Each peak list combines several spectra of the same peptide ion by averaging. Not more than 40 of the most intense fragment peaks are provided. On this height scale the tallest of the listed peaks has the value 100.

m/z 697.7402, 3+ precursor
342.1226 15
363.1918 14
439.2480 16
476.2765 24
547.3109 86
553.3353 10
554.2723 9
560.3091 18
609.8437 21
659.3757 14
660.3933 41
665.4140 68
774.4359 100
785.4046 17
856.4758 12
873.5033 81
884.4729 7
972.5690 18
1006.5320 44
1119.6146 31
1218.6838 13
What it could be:
1. IPEVIIPEDLVVNIALSTR, high
Monoisotopic mass: 2090.1987 Da
Explained intensity: 87%
Bond coverage: 10 of 18
Order taken from the database: I1-V4, P7-D9, S17-R19
Labelled peaks: 363.1918: y3, 476.2765: y4, 547.3109: y5, 660.3933: y6, 774.4359: y7, 873.5033: y8, 972.5690: y9, 439.2480: b4, 665.4140: b6, 1006.5320: b9, 1119.6146: b10, 1218.6838: b11, 856.4758: y8-NH3, 342.1226: PED internal, 554.2723: PEDLV internal

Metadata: The sample is from Zea mays. Note that fragmentation was by CID.